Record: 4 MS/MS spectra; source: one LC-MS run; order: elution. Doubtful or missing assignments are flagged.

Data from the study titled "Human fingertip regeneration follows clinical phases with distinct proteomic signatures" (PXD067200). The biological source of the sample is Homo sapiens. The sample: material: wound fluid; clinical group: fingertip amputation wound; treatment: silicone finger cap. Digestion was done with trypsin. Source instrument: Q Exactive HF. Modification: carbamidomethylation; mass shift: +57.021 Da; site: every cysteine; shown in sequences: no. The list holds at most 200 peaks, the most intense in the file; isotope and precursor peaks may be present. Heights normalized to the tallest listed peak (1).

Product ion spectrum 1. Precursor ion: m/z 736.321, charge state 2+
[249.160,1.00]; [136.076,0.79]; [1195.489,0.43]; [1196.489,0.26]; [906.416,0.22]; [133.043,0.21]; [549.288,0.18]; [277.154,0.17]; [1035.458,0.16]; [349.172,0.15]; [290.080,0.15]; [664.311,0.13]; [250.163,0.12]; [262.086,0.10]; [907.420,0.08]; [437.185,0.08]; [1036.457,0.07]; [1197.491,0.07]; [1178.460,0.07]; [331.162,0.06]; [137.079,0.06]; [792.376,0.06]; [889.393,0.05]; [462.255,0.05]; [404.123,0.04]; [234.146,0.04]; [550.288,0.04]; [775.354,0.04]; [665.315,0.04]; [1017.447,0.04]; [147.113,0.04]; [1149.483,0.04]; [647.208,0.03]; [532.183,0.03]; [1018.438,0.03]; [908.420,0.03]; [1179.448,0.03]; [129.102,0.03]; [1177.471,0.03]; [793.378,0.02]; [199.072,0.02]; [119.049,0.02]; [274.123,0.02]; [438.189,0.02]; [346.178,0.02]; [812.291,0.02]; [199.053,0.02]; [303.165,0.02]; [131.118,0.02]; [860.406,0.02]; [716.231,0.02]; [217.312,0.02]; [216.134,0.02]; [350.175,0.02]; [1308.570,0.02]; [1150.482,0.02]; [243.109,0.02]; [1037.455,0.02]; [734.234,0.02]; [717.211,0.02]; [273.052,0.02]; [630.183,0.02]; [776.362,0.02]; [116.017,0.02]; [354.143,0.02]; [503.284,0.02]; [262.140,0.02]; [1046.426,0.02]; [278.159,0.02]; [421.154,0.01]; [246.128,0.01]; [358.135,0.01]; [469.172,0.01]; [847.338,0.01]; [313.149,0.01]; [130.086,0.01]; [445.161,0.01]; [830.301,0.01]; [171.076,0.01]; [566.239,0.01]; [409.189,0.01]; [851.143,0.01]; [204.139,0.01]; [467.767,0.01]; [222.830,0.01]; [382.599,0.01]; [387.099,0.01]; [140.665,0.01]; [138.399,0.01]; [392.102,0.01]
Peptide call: YICENQDSIS[Formyl]SK
How sure: 0.85
Alternatives: something unlisted (0.15)
Formula: C60H94N16O25S
Labelled peaks: 147.113 (y1 +K), 234.146 (y2 +S), 349.172 (y3 +S[Formyl]), 462.255 (y4 +I), 549.288 (y5 +S), 664.311 (y6 +D), 792.376 (y7 +Q), 906.416 (y8 +N), 1035.458 (y9 +E), 1195.489 (y10 +C), 1308.570 (y11 +I), 277.154 (b2 +YI), 437.185 (b3 +C), 129.102 (y1-H2O), 130.086 (y1-NH3), 216.134 (y2-H2O), 331.162 (y3-H2O), 889.393 (y8-NH3), 1017.447 (y9-H2O), 1018.438 (y9-NH3), 1177.471 (y10-H2O), 1178.460 (y10-NH3), 249.160 (a2), 409.189 (a3), 243.109 (int(NQ)), 246.128 (int(IC-CO)), 262.086 (int(CE-CO)), 274.123 (int(IC)), 290.080 (int(CE)), 358.135 (int(NQD)), 404.123 (int(CEN)), 532.183 (int(CENQ)), 133.043 (C(cam) immonium), 136.076 (Y immonium), 137.079 (Y immonium isotope), 250.163 (a2 isotope), 278.159 (b2 isotope), 350.175 (y3 isotope), 438.189 (b3 isotope), 550.288 (y5 isotope), 665.315 (y6 isotope), 793.378 (y7 isotope), 907.420 (y8 isotope), 908.420 (y8 2nd isotope), 1036.457 (y9 isotope), 1037.455 (y9 2nd isotope), 1196.489 (y10 isotope), 1197.491 (y10 2nd isotope)

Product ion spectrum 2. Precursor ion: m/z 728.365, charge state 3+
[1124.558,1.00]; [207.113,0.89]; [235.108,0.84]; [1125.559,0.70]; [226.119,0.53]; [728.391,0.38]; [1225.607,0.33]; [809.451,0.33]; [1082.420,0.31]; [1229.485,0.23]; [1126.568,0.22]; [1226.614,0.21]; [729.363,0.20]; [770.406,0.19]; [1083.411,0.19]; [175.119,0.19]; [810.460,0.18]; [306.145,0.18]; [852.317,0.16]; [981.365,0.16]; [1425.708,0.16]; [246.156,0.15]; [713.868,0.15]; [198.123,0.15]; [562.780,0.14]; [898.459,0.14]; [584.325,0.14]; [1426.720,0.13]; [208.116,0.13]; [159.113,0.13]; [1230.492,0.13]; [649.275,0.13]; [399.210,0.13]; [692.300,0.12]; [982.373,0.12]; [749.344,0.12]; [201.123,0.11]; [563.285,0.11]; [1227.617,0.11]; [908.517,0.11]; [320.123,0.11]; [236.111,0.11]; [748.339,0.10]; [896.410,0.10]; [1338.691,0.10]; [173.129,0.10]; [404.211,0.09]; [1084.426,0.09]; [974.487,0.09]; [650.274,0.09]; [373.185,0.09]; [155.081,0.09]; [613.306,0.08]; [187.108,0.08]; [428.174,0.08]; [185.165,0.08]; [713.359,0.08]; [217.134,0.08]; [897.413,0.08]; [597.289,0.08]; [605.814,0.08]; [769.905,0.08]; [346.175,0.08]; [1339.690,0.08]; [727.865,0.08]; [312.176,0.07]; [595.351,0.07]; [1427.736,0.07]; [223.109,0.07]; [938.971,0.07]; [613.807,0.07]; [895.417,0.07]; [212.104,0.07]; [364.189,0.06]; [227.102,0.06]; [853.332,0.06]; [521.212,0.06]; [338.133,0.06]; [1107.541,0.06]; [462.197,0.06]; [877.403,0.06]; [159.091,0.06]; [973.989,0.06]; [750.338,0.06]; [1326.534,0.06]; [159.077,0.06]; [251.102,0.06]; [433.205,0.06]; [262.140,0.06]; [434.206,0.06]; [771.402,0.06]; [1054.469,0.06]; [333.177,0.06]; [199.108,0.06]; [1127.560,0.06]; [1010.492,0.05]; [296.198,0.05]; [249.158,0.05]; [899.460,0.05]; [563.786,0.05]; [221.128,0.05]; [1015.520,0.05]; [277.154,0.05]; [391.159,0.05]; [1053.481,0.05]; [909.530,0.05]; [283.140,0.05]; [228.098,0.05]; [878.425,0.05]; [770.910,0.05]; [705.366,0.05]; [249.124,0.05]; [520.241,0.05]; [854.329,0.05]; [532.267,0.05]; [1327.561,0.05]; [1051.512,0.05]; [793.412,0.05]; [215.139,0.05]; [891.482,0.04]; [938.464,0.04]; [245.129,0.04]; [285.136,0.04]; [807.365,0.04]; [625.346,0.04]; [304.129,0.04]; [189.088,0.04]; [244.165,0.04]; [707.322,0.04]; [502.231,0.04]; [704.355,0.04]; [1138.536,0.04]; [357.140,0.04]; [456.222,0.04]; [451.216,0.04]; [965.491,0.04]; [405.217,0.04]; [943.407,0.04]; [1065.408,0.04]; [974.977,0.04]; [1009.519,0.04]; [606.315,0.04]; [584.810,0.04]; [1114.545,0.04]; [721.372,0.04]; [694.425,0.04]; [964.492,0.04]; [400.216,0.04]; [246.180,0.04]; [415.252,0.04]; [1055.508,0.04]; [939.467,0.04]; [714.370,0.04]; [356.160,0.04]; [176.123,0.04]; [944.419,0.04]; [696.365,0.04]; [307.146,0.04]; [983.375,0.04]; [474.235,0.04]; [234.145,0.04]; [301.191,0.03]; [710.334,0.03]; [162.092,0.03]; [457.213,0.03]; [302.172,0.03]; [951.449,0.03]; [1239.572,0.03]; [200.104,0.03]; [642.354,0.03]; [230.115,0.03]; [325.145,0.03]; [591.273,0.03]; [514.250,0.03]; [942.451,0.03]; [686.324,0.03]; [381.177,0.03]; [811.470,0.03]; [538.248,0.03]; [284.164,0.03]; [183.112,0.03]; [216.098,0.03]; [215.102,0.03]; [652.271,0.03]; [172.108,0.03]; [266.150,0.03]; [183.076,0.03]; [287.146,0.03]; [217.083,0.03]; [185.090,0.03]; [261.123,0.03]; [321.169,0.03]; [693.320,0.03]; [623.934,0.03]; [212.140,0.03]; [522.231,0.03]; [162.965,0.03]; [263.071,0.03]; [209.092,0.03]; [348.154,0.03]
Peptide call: GNLQGSSLSLFLDERM[Oxidation]AAEK picked at isotope +1
How sure: 0.30
Alternatives: something unlisted (0.70)
Labelled peaks: 283.140 (y5 2+), 721.372 (y6 +R), 1225.607 (y10), 613.306 (y10 2+), 1338.691 (y11 +L), 1425.708 (y12 +S), 713.359 (y12 2+), 769.905 (y13 2+ +L), 704.355 (y6-NH3), 613.807 (y10 2+ isotope), 770.406 (y13 2+ isotope), 770.910 (y13 2+ 2nd isotope), 1226.614 (y10 isotope), 1227.617 (y10 2nd isotope), 1339.690 (y11 isotope), 1426.720 (y12 isotope)

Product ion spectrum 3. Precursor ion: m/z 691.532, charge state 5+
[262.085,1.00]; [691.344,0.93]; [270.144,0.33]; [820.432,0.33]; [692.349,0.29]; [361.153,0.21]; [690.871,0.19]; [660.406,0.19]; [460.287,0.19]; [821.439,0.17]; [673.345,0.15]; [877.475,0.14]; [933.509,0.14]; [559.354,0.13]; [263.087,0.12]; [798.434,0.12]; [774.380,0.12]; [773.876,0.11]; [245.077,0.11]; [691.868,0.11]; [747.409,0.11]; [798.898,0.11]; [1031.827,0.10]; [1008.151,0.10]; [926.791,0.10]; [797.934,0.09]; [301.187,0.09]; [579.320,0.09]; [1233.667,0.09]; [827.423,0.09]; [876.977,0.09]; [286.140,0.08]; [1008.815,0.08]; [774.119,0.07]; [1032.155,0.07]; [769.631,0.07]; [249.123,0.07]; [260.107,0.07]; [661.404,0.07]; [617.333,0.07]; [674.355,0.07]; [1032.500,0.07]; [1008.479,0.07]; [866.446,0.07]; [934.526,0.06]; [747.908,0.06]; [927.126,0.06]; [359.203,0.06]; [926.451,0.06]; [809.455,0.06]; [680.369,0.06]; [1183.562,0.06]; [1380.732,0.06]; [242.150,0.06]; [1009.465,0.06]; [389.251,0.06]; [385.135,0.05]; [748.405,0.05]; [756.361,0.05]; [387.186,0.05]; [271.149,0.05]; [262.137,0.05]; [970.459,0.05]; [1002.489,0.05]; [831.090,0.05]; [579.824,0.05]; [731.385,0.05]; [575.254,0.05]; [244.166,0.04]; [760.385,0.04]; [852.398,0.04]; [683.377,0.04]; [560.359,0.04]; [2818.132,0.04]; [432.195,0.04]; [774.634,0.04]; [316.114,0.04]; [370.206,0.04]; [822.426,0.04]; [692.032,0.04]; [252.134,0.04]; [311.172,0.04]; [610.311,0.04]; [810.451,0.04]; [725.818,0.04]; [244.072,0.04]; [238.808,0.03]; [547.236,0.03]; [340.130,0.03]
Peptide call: TCVADESAENCDK[Acetyl]SLHTLFGDKLCTVATLR
How sure: 0.30
Alternatives: something unlisted (0.70)
Labelled peaks: 389.251 (y3 +TLR), 460.287 (y4 +A), 559.354 (y5 +V), 660.406 (y6 +T), 820.432 (y7 +C), 933.509 (y8 +L), 1233.667 (y11 +GDK), 617.333 (y11 2+), 1380.732 (y12 +F), 747.409 (y13 2+ +L), 797.934 (y14 2+ +T), 831.090 (y21 3+), 1008.151 (y26 3+), 1031.827 (y27 3+ +A), 262.085 (b2 +TC), 361.153 (b3 +V), 432.195 (b4 +A), 244.072 (b2-H2O), 245.077 (int(DE)), 260.107 (int(CV)), 286.140 (int(DK[Acetyl])), 316.114 (int(ADE)), 263.087 (b2 isotope), 560.359 (y5 isotope), 661.404 (y6 isotope), 747.908 (y13 2+ isotope), 748.405 (y13 2+ 2nd isotope), 798.434 (y14 2+ isotope), 821.439 (y7 isotope), 1008.479 (y26 3+ isotope), 1008.815 (y26 3+ 2nd isotope), 1032.155 (y27 3+ isotope)

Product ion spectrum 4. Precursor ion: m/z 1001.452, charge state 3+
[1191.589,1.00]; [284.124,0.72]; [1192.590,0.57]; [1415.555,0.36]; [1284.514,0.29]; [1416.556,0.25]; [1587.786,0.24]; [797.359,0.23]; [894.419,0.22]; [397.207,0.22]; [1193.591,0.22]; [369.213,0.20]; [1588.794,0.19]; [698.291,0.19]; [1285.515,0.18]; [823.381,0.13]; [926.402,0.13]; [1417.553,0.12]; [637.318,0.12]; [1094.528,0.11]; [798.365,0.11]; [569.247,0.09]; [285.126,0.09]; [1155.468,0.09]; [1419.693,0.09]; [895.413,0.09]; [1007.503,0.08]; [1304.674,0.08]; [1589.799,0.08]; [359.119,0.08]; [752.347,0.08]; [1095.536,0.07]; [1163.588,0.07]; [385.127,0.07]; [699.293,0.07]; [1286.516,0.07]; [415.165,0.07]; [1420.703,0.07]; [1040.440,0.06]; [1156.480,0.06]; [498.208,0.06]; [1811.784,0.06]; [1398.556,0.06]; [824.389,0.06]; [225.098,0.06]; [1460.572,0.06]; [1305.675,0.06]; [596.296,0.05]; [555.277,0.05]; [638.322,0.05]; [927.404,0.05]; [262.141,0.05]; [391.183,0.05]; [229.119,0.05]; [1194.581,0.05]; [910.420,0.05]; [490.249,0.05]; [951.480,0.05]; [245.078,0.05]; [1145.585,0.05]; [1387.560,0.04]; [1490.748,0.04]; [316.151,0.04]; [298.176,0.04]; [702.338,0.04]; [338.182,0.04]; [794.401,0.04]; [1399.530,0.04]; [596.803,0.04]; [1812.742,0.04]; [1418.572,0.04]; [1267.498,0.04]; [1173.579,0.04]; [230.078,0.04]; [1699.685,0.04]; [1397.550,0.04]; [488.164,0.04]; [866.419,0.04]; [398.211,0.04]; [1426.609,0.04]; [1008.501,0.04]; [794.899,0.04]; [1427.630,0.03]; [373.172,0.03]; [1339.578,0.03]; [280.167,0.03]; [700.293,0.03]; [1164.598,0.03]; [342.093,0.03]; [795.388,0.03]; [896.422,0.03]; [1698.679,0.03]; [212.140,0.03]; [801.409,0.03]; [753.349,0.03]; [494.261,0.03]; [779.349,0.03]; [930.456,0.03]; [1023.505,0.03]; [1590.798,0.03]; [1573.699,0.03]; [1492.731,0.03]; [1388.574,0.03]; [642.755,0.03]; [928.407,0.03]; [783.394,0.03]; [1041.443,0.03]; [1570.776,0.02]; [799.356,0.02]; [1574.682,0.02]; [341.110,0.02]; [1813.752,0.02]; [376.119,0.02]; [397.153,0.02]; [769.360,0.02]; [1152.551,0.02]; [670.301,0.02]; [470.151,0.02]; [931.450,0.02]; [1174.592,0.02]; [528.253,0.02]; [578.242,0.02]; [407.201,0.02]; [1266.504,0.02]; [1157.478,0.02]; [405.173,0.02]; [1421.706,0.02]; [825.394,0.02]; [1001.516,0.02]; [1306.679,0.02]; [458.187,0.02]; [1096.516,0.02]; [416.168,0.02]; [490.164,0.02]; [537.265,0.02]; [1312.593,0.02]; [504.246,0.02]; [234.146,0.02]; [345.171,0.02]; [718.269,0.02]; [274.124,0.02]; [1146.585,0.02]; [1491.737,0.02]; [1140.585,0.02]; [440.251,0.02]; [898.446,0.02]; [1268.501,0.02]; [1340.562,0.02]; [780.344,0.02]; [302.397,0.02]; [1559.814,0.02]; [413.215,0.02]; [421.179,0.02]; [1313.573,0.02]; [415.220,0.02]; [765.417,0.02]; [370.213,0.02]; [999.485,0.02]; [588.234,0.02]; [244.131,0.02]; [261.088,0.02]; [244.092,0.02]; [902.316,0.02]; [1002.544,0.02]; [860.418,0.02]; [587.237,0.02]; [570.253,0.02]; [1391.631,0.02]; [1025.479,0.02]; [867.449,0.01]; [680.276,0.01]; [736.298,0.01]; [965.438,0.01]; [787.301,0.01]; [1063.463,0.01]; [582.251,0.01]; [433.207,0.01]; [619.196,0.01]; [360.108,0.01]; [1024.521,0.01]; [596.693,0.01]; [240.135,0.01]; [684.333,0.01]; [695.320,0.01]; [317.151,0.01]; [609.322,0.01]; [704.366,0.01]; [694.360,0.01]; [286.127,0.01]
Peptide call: SHCIAEVENDEMPADLPSLAADFVES[Formyl]K
How sure: 0.90
Alternatives: -
Formula: C127H196N32O48S2
Labelled peaks: 262.141 (y2 +S[Formyl]K), 391.183 (y3 +E), 490.249 (y4 +V), 637.318 (y5 +F), 752.347 (y6 +D), 823.381 (y7 +A), 894.419 (y8 +A), 1007.503 (y9 +L), 504.246 (y9 2+), 1094.528 (y10 +S), 1191.589 (y11 +P), 596.296 (y11 2+), 1304.674 (y12 +L), 1419.693 (y13 +D), 1490.748 (y14 +A), 1587.786 (y15 +P), 794.401 (y15 2+), 225.098 (b2 +SH), 385.127 (b3 +C), 498.208 (b4 +I), 569.247 (b5 +A), 698.291 (b6 +E), 797.359 (b7 +V), 926.402 (b8 +E), 1040.440 (b9 +N), 1155.468 (b10 +D), 578.242 (b10 2+), 1284.514 (b11 +E), 642.755 (b11 2+), 1415.555 (b12 +M), 1698.679 (b15 +PAD), 1811.784 (b16 +L), 244.131 (y2-H2O), 373.172 (y3-H2O), 1173.579 (y11-H2O), 1570.776 (y15-NH3), 680.276 (b6-H2O), 779.349 (b7-H2O), 1266.504 (b11-H2O), 1267.498 (b11-NH3), 1397.550 (b12-H2O), 670.301 (a6), 769.360 (a7), 1387.560 (a12), 229.119 (int(EV)), 230.078 (int(ND)), 244.092 (int(EN)), 245.078 (int(DE)), 261.088 (int(EM)), 274.124 (int(CI)), 280.167 (int(LPS-H2O)), 284.124 (int(PAD)), 298.176 (int(LPS)), 341.110 (int(END-H2O)), 359.119 (int(END)), 369.213 (int(PSLA)), 376.119 (int(DEM)), 397.207 (int(PADL)), 405.173 (int(AADF)), 415.165 (int(MPAD)), 433.207 (int(ADFV)), 440.251 (int(PSLAA)), 458.187 (int(VEND)), 488.164 (int(ENDE)), 494.261 (int(PADLP)), 555.277 (int(PSLAAD)), 285.126 (int(PAD) isotope), 286.127 (int(PAD) 2nd isotope), 370.213 (int(PSLA) isotope), 398.211 (int(PADL) isotope), 416.168 (int(MPAD) isotope), 570.253 (b5 isotope), 596.803 (y11 2+ isotope), 638.322 (y5 isotope), 699.293 (b6 isotope), 700.293 (b6 2nd isotope), 753.349 (y6 isotope), 794.899 (y15 2+ isotope), 798.365 (b7 isotope), 824.389 (y7 isotope), 825.394 (y7 2nd isotope), 927.404 (b8 isotope), 928.407 (b8 2nd isotope), 1008.501 (y9 isotope), 1041.443 (b9 isotope), 1095.536 (y10 isotope), 1156.480 (b10 isotope), 1157.478 (b10 2nd isotope), 1174.592 (y11-H2O isotope), 1192.590 (y11 isotope), 1193.591 (y11 2nd isotope), 1268.501 (b11-NH3 isotope), 1285.515 (b11 isotope), 1286.516 (b11 2nd isotope), 1305.675 (y12 isotope), 1306.679 (y12 2nd isotope), 1388.574 (a12 isotope), 1398.556 (b12-H2O isotope), 1416.556 (b12 isotope), 1417.553 (b12 2nd isotope), 1420.703 (y13 isotope), 1421.706 (y13 2nd isotope), 1588.794 (y15 isotope), 1589.799 (y15 2nd isotope), 1590.798 (y15 3rd isotope), 1699.685 (b15 isotope)